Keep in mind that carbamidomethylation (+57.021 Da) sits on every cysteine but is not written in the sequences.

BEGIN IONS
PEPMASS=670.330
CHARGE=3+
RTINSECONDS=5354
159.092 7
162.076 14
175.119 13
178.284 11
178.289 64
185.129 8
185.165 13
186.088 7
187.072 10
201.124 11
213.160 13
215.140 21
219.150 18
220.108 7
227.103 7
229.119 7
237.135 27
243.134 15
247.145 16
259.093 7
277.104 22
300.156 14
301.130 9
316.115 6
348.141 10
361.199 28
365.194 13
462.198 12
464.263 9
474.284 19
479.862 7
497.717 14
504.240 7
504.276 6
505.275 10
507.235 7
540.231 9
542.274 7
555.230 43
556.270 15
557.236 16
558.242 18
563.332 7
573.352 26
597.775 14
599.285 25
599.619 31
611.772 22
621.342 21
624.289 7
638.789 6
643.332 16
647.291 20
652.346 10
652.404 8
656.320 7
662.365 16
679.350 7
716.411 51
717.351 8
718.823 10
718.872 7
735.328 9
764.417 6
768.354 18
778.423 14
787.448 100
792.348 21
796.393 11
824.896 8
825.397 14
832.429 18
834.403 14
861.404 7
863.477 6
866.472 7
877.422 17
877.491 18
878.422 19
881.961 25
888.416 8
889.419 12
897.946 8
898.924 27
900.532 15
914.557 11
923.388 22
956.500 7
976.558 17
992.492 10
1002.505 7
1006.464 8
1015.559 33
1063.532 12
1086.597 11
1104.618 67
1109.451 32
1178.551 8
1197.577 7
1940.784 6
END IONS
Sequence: SGHPGAPMGMADIAE[Methyl]VLWR
Certainty: highly likely
Order taken from the database: S1-A6, P7-M8
Labelled peaks:
159.09	immonium W
175.12	y1
300.16	internal-ADI
361.20	y2
462.20	b10^2+
474.28	y3
497.72	b11^2+
507.24	b6
555.23	b12^2+
573.35	y4
611.77	b13^2+
647.29	b14^2+
716.41	y5
718.82	b15^2+
735.33	b8
768.35	b16^2+
787.45	y6
792.35	b9
824.90	b17^2+
825.40	b17^2+ isotope
900.53	y7
923.39	b10
1015.56	y8
1086.60	y9
1109.45	b12

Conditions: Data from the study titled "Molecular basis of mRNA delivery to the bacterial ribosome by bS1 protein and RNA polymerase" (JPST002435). The sample originates from Escherichia coli. Sample conditions: fraction: peptide SEC fraction 10. Enzyme used for proteolysis: trypsin. Mass spectrometer: Orbitrap Fusion Lumos. Fragmentation method: HCD.